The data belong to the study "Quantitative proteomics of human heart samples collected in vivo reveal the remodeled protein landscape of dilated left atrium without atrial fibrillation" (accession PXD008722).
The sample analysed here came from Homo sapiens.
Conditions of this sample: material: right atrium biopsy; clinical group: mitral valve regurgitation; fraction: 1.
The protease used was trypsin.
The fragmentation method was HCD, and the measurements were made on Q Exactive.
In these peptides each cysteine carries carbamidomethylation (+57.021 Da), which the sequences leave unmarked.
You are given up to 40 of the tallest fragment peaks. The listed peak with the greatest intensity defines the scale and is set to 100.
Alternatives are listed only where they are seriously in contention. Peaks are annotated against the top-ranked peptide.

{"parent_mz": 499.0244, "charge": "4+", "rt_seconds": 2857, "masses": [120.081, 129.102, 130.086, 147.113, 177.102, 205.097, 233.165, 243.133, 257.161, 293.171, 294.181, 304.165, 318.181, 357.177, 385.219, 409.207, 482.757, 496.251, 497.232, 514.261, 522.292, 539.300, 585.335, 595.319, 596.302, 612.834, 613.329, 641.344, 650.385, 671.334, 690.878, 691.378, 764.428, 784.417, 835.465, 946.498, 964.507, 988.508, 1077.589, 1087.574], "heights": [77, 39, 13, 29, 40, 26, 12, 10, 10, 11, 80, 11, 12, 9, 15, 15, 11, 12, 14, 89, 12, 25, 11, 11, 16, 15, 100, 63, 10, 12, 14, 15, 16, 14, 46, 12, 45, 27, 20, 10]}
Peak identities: 147.113: y1, 294.181: y2, 409.207: y3, 522.292: y4, 650.385: y5, 764.428: y6, 835.465: y7, 964.507: y8, 482.757: y8(2+), 1077.589: y9, 539.300: y9(2+), 612.834: y10(2+), 641.344: y11(2+), 690.878: y12(2+), 257.161: b2, 385.219: b3, 514.261: b4, 613.329: b5, 129.102: y1-H2O, 130.086: y1-NH3, 946.498: y8-H2O, 120.081: b2-H2O(2+), 496.251: b4-H2O, 497.232: b4-NH3, 595.319: b5-H2O, 596.302: b5-NH3, 585.335: a5, 177.102: int GF-CO, 205.097: int GF, 243.133: int LE, 304.165: int VGF, 318.181: int GFL, 357.177: int QEV, 691.378: y12(2+) M+1
Peptide candidates:
* KQQEVVGFLEANKIDFK (firm)
Elemental formula: C91H145N23O27
Monoisotopic mass: 1992.0680 Da
Precursor error: +0.2 ppm
Explained intensity: 92%
Backbone bonds with an ion: 15 of 16
From protein: SH3 domain-binding glutamic acid-rich protein (SH3BGR, P55822)
Position in protein: 82-98
Species: Homo sapiens
Observed mass: 1992.068 Da
Order not fixed by the main ion series: K1-Q2